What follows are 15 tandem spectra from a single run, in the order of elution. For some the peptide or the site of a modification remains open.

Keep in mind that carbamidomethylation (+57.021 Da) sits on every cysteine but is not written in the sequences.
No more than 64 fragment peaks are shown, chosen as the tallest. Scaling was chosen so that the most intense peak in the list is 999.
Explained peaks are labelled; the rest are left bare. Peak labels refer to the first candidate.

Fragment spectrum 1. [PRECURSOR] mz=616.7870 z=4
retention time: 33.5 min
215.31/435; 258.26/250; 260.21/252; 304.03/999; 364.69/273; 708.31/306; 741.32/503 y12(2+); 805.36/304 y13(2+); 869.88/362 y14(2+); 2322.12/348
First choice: IQEQNIEQSERENM(ox)EGEKEK
Certainty: 60%

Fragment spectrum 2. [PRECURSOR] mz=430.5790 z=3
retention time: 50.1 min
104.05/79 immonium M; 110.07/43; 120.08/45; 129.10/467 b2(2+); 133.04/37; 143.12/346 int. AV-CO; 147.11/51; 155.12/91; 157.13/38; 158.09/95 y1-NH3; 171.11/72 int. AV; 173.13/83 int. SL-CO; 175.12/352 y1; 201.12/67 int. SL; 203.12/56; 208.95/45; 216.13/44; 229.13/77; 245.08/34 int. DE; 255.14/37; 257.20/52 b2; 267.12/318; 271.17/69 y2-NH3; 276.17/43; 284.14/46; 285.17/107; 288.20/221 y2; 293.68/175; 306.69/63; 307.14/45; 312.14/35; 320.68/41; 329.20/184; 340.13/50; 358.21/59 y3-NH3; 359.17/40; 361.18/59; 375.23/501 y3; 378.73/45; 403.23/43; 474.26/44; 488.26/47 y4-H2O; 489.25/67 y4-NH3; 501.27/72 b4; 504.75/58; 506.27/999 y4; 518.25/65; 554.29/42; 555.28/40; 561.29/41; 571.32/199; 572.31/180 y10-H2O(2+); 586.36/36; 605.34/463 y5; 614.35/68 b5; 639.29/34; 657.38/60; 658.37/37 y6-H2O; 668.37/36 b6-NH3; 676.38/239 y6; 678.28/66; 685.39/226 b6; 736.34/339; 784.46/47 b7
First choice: KKDEIAVMSLR
Certainty: 99%
Monoisotopic mass: 1288.7173 Da
Mass error: -1.7 ppm
Share of listed intensity explained: 63%
Source protein: 4-hydroxy-tetrahydrodipicolinate reductase (dapB, A0AAI8MNQ4)
Organism: Helicobacter cinaedi

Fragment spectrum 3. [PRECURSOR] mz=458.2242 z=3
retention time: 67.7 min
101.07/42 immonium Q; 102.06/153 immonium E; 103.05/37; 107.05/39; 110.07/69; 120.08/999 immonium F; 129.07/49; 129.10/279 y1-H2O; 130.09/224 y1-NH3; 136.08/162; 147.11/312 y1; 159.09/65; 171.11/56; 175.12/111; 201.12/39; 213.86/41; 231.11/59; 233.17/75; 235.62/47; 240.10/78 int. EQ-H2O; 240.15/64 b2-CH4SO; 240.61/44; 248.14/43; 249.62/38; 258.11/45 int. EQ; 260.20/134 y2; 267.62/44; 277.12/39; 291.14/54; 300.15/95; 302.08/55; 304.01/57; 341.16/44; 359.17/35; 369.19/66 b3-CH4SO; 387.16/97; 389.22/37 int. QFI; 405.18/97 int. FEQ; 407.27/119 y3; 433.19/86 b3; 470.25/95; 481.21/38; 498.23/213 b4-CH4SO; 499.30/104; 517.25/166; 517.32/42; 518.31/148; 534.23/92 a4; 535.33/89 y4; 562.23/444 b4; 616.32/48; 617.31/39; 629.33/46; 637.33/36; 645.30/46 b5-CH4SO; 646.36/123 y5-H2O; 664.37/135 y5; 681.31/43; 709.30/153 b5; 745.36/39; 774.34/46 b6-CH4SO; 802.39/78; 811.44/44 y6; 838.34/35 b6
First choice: M(ox)REEFEQFIK
Certainty: 99%
Monoisotopic mass: 1371.6493 Da
Mass error: +1.1 ppm
Share of listed intensity explained: 63%
Source protein: Aconitate hydratase B (acnB, A0AAI8QH17)
Organism: Helicobacter cinaedi

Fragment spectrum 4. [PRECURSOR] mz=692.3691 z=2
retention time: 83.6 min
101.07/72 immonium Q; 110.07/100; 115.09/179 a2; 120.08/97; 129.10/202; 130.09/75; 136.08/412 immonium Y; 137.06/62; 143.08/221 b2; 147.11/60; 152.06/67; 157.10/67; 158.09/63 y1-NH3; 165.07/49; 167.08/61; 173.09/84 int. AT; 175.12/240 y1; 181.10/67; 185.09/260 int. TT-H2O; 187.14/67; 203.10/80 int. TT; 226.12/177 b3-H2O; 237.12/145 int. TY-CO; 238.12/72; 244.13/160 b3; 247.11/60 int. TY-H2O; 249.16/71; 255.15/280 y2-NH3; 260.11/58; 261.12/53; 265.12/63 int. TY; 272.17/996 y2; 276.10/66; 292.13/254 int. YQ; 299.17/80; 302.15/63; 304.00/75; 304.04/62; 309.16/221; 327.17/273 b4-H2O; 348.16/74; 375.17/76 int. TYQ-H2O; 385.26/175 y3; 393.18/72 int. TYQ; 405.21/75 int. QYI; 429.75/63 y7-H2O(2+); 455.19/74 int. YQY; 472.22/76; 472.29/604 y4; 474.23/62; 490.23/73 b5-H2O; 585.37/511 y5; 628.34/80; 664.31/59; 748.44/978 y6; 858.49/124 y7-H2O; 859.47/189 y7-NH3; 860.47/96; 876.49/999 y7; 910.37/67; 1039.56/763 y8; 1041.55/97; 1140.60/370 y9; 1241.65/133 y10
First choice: AATTYQYISIPR
Certainty: 99%
Monoisotopic mass: 1382.7194 Da
Mass error: +3.1 ppm
Share of listed intensity explained: 79%
Source protein: tRNA pseudouridine synthase D (truD, A0ABN0BC46)
Organism: Helicobacter cinaedi

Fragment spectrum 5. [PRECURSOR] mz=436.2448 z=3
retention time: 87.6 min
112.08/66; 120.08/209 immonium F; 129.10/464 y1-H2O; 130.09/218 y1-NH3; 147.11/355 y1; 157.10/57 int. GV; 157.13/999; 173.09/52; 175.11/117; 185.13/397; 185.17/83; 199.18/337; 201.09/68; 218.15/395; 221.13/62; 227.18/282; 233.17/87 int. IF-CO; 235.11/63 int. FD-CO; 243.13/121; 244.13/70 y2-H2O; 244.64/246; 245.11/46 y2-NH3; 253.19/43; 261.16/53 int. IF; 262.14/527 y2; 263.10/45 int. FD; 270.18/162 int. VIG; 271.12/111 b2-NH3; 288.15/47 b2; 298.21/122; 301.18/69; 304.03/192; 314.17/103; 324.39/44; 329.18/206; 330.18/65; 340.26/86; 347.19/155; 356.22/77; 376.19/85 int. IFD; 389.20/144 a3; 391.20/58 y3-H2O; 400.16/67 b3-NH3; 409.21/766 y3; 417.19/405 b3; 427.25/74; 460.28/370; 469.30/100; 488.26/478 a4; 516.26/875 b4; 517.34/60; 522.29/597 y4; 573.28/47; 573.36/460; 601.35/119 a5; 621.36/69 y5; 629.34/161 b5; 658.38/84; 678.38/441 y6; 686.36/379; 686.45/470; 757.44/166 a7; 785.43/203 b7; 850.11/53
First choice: MREVIGVIFDK
Certainty: 99%
Monoisotopic mass: 1305.7115 Da
Mass error: +0.8 ppm
Share of listed intensity explained: 52%
Source protein: FlaG protein (flaG, A0AAI8MP65)
Organism: Helicobacter cinaedi
Probable second peptide in the scan: ALLLLEAK/2 at m/z 435.79, with b2 185.13, y2 218.15, b3 298.21, y3 347.19, y4 460.28, y5 573.36

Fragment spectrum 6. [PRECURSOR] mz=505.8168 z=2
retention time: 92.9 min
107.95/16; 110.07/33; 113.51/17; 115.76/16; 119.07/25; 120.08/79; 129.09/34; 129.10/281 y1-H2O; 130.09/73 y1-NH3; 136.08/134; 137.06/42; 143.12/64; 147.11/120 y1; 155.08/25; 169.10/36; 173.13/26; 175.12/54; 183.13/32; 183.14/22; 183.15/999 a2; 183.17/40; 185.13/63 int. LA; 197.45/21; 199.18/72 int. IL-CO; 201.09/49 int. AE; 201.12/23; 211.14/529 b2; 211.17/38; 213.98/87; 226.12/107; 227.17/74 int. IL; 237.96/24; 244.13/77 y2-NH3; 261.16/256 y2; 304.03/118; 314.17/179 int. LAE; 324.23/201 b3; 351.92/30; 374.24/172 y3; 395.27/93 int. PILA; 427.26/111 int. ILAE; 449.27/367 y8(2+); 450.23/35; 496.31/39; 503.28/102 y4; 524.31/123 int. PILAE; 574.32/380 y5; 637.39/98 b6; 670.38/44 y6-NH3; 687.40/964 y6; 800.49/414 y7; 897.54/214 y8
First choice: IPILAELNK
Certainty: 99%
Monoisotopic mass: 1009.6172 Da
Mass error: +1.8 ppm
Share of listed intensity explained: 83%

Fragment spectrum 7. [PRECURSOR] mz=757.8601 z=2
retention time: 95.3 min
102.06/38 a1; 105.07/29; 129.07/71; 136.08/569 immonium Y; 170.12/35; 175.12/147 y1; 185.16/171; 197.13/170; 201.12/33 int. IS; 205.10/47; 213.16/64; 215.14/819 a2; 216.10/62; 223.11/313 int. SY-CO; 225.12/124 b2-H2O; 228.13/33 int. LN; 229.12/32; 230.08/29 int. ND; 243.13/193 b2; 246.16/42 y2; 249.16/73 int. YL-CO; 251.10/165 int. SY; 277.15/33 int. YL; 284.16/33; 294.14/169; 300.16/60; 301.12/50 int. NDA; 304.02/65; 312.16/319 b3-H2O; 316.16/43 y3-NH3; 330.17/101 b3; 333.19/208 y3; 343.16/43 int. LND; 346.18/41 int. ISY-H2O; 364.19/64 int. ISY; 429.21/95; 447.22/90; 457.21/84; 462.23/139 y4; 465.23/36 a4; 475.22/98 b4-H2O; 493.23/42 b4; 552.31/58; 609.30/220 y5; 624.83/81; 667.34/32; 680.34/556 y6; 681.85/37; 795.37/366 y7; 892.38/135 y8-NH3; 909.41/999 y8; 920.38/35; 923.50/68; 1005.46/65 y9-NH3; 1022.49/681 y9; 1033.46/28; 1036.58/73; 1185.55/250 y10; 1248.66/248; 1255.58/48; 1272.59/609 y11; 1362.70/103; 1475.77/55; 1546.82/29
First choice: EISYLNDAFESAR
Certainty: 99%
Monoisotopic mass: 1513.7049 Da
Mass error: +0.5 ppm
Share of listed intensity explained: 78%
Source protein: site-specific DNA-methyltransferase (adenine-specific) (HCBAA847_1430, A0AAI8MMX6)
Organism: Helicobacter cinaedi
Probable second peptide in the scan: LVSQADLALNPDLKQDTIYR/3 at m/z 758.41, with b2 213.16, y4 552.31, y5 667.34, y7 923.50, y8 1036.58, y10 1248.66, y11 1362.70, y13 1546.82

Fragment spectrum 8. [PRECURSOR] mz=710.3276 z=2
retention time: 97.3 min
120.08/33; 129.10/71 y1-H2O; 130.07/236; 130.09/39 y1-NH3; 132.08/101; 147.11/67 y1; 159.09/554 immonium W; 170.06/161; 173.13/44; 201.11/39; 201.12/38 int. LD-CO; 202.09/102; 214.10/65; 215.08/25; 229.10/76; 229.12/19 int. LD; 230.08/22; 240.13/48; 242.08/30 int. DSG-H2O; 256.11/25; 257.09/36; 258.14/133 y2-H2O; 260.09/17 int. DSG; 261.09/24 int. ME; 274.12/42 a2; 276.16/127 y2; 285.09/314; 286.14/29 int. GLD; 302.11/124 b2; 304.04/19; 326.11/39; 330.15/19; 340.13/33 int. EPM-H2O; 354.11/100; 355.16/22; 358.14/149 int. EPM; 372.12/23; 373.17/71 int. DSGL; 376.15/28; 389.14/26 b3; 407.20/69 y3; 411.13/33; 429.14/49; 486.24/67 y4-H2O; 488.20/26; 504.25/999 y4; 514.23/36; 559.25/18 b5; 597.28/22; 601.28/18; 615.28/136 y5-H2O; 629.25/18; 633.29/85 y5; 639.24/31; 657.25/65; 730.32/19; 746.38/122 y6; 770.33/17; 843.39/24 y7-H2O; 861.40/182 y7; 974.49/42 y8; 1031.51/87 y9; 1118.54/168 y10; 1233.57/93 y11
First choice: WDSGLDLEPMEK
Certainty: 99%
Monoisotopic mass: 1418.6388 Da
Mass error: +1.3 ppm
Share of listed intensity explained: 66%

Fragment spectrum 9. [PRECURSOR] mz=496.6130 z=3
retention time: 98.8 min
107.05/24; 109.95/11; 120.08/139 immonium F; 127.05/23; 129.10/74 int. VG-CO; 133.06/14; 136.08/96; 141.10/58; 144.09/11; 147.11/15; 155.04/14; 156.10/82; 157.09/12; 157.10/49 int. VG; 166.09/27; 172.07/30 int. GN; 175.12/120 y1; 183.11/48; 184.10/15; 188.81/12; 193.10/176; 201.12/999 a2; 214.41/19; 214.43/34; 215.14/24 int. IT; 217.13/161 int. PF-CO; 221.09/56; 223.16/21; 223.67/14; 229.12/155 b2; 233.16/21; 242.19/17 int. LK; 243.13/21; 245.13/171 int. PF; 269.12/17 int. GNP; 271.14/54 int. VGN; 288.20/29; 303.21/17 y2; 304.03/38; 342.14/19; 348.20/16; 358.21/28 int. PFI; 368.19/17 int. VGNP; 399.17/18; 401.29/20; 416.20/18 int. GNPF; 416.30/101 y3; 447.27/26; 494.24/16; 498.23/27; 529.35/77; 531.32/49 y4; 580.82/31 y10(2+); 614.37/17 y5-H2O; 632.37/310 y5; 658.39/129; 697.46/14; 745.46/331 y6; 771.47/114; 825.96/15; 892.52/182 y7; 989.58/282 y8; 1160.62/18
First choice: DIVGNPFITDLKR
Certainty: 99%
Monoisotopic mass: 1486.8144 Da
Mass error: +1.9 ppm
Share of listed intensity explained: 71%

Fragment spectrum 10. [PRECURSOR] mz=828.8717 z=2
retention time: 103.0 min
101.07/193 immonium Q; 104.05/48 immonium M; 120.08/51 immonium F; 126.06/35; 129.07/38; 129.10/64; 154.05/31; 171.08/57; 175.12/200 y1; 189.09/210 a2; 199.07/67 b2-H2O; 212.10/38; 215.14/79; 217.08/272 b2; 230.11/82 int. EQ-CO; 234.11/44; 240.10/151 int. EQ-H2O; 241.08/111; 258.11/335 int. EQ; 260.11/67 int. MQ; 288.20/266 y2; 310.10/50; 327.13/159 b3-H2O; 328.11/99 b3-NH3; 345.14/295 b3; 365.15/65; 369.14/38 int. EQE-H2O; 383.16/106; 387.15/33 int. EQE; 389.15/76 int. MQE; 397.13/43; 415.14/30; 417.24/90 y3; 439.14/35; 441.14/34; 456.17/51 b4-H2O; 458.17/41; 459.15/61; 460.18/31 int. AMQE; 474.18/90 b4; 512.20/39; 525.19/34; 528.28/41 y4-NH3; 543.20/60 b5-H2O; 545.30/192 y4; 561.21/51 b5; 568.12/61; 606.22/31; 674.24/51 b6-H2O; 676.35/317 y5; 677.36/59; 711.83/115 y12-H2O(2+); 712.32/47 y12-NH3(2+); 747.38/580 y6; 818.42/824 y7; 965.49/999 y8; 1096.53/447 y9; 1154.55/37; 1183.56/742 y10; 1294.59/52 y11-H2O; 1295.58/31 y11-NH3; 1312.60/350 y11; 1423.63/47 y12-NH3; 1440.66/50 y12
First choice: SEQESMFAAMQEIR
Certainty: 99%
Monoisotopic mass: 1655.7283 Da
Mass error: +0.3 ppm
Share of listed intensity explained: 87%
Source protein: Methyl-accepting chemotaxis protein (HCBAA847_1288, A0AAI8MNK5)
Organism: Helicobacter cinaedi

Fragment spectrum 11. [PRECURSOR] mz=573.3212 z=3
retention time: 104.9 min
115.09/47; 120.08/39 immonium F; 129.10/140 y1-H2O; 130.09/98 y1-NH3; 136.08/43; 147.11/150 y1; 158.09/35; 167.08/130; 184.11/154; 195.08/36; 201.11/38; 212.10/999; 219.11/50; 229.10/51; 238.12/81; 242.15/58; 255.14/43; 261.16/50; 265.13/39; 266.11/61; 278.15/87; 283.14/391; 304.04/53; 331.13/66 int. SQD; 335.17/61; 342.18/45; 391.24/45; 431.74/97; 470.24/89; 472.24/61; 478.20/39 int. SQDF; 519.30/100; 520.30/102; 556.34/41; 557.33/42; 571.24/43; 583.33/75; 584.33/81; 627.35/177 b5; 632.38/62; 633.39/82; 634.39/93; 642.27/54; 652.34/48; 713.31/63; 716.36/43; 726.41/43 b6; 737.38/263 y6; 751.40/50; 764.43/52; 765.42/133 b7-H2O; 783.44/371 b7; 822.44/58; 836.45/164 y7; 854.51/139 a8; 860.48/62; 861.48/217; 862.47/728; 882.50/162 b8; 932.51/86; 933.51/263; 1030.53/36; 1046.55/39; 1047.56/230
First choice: IRLEDVGVVSQDFIK
Certainty: 90%
Monoisotopic mass: 1716.9410 Da
Mass error: +0.4 ppm
Share of listed intensity explained: 26%
Source protein: NADH-quinone oxidoreductase subunit D (nuoD, A0AAI8MLP0)
Organism: Helicobacter cinaedi

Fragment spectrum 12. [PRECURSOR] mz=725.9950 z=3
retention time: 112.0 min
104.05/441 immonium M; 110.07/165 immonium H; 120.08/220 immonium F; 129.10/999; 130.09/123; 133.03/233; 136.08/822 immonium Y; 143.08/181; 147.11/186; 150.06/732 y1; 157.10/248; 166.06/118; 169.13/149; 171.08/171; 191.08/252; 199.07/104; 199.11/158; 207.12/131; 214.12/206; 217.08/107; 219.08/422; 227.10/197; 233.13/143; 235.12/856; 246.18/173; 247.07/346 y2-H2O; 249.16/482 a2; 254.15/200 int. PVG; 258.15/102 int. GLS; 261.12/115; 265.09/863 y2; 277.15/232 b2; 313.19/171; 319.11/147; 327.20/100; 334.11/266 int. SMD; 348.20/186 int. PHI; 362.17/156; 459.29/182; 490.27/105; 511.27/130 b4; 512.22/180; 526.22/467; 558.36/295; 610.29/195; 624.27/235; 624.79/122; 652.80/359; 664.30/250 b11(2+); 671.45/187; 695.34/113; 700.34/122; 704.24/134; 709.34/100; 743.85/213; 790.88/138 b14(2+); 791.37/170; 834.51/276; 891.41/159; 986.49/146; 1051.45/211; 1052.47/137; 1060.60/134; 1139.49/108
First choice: IYPHIFGSDHCPVGLSMDM
Certainty: 90%
Monoisotopic mass: 2174.9588 Da
Mass error: +2.0 ppm
Share of listed intensity explained: 35%
Source protein: Exodeoxyribonuclease (lexA, A0AAI8MM40)
Organism: Helicobacter cinaedi

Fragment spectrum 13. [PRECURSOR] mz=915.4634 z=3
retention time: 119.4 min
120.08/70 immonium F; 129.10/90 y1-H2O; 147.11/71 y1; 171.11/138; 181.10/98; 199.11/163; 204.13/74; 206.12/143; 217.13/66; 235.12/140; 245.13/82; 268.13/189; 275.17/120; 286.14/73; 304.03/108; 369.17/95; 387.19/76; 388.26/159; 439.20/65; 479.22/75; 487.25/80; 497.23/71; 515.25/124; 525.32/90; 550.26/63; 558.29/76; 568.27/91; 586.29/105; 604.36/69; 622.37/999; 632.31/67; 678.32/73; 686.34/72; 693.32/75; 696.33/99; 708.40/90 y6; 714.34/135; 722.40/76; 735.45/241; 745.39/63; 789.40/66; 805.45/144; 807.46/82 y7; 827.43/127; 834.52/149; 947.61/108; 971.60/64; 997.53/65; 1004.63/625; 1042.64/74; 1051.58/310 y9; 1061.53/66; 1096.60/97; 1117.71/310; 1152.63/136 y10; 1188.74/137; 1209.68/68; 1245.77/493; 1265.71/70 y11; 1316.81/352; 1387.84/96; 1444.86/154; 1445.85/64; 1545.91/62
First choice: MGCDSIAIKDM(ox)AGLLTPFVAYDLVK
Certainty: 75%
Alternative assignments: M(ox)GCDSIAIKDMAGLLTPFVAYDLVK - 10%
Same sequence; the site is what is uncertain.

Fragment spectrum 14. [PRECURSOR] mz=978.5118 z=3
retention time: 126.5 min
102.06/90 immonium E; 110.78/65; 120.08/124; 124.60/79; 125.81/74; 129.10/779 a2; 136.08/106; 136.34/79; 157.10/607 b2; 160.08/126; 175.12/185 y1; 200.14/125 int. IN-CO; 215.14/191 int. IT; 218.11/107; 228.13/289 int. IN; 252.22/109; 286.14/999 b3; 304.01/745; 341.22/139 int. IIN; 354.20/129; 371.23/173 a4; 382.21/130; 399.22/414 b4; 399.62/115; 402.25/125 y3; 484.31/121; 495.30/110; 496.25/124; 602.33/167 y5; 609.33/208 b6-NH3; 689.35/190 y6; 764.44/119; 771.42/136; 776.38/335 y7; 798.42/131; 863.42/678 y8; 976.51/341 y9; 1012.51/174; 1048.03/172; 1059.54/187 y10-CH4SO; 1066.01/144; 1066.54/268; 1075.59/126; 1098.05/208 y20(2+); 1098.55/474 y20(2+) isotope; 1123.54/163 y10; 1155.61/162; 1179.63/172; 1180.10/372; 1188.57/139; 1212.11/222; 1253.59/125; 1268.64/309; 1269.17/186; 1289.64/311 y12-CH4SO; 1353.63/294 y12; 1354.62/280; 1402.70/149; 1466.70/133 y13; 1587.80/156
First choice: GVEIINITAEEIGKITEM(ox)ISSSAENIR
Certainty: 99%
Monoisotopic mass: 2932.5063 Da
Mass error: +2.5 ppm
Share of listed intensity explained: 57%
Source protein: Methyl-accepting chemotaxis protein (HCBAA847_0051, A0AAI8MKM9)
Organism: Helicobacter cinaedi

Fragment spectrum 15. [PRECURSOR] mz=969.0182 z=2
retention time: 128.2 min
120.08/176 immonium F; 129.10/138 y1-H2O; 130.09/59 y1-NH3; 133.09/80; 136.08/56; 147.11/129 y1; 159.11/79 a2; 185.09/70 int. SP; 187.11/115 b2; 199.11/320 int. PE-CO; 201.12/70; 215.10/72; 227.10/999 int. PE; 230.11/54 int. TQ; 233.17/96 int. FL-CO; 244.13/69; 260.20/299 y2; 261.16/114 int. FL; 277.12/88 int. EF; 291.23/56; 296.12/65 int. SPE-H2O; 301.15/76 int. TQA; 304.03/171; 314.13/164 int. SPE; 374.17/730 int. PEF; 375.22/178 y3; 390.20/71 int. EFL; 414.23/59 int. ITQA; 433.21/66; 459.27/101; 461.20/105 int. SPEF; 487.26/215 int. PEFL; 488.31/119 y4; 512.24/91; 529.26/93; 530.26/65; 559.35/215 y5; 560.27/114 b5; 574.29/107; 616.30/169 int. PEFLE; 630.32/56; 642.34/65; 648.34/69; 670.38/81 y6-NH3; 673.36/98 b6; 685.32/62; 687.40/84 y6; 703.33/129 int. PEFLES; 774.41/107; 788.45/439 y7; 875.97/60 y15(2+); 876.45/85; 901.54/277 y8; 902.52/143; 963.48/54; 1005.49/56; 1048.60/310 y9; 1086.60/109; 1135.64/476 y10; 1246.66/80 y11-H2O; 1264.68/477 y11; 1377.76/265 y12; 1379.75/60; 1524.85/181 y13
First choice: VSPEFLESFITQALDLK
Certainty: 99%
Monoisotopic mass: 1936.0193 Da
Mass error: +1.3 ppm
Share of listed intensity explained: 80%
Source protein: Polysaccharide deacetylase (HCBAA847_0640, A0AAI8MMY9)
Organism: Helicobacter cinaedi

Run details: Organism of origin: Helicobacter cinaedi CCUG 18818 = ATCC BAA-847. Proteome of Helicobacter cinaedi strain BAA-847 was profiled under standard culture conditions and after 24 h infection of M1-type macrophages derived from donor blood, to find proteins linked to pathogenicity and foam cell formation. The sample: strain: ATCC BAA-847. Proteins were proteolysed with trypsin. Acquired on Q Exactive HF.